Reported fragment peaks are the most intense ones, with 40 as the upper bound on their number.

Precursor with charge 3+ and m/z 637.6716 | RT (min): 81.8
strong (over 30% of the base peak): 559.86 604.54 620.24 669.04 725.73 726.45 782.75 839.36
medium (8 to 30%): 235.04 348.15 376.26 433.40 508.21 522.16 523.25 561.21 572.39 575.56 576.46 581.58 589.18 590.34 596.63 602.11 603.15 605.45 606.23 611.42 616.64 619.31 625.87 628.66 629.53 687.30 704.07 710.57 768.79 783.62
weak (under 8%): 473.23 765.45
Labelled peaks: 604.54 [y8++] | 669.04 [y9++] | 725.73 [y10++] | 782.75 [y11++] | 522.16 [y11+++] | 839.36 [y12++] | 559.86 [y12+++] | 235.04 [b2] | 348.15 [b3] | 589.18 [y5-NH3] | 473.23 [y6-H2O++] | 687.30 [b6-NH3]
Putative peptide: YAILNEPFK[TMT6plex]GEMNR (confidence 0.90)
Chemical formula: C83[13C]4H136N21[15N]O24S
Theoretical neutral mass: 1909.9923 Da
Precursor error: +0.3 ppm
Backbone bonds with an ion: 5 of 13
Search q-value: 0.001
Protein: Chromodomain-helicase-DNA-binding protein 4 (CHD4, Q14839)
Residues the ladder does not order: Y1-A2, P7-R14

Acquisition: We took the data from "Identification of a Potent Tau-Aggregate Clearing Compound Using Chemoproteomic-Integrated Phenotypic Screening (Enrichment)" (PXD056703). The sample analysed here came from Homo sapiens. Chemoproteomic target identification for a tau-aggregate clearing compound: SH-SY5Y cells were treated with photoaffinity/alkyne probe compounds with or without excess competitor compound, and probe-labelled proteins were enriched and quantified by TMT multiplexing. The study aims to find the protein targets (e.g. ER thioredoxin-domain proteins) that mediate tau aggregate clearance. Sample conditions: strain: SH-SY5Y; material: cell lysate; extract: streptavidin enrichment of probe-labelled proteins. Digestion was done with trypsin. Mass spectrometer: Orbitrap Fusion Lumos. Fragmentation method: CID. Fragment m/z values are accurate only to about 0.5.